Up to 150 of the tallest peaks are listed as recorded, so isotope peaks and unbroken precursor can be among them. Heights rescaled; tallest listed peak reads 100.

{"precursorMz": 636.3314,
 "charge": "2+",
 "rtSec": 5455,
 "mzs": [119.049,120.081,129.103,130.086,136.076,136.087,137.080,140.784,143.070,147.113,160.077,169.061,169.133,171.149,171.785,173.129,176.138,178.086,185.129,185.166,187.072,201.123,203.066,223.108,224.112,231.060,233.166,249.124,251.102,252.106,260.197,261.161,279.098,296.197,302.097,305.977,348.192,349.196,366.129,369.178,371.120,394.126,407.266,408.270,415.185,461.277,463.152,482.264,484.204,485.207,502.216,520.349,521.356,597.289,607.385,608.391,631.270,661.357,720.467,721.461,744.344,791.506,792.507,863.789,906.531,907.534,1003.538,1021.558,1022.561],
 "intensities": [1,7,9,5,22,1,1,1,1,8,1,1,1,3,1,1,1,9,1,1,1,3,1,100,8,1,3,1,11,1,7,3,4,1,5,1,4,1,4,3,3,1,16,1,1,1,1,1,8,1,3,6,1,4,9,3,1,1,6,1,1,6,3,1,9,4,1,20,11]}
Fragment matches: y1 +K (147.113); y2 +L (260.197); y3 +F (407.266); y4 +I (520.349); y5 +S (607.385); y6 +L (720.467); y7 +A (791.506); y8 +D (906.531); y9 +D (1021.558); b2 +SY (251.102); b3 +D (366.129); y1-H2O (129.103); y1-NH3 (130.086); y9-H2O (1003.538); a2 (223.108); LS-CO internal (173.129); AL internal (185.129); DA internal (187.072); LS internal (201.123); DD-CO internal (203.066); DD internal (231.060); IF-CO internal (233.166); IF internal (261.161); YD internal (279.098); DDA internal (302.097); SIF internal (348.192); YDD internal (394.126); DDAL internal (415.185); LSIF internal (461.277); imm F (120.081); imm Y (136.076); imm Y isotope (137.080); a2 isotope (224.112); b2 isotope (252.106); SIF internal isotope (349.196); y3 isotope (408.270); y4 isotope (521.356); y5 isotope (608.391); y7 isotope (792.507); y8 isotope (907.534); y9 isotope (1022.561)
Best match: SYDDALSIFLK [secure, 99%]
Modified residues: none
Formula: C59H90N12O19
Theoretical neutral mass: 1270.6445 Da
Bond coverage: 9 of 10
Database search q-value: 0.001
Protein: Peroxiredoxin (cotE, Q18BV5)
Location: 652-662
Measured neutral mass: 1270.648 Da
Peptide ends: one end was not made by the enzyme

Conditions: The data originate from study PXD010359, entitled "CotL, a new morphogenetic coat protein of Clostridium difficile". Organism(s): Clostridioides difficile 630. Sample conditions: strain: 630; material: spores; extract: total spore proteins, urea 8 M. Protein digestion was performed with trypsin. MS instrument: Q Exactive HF | fragmentation: HCD.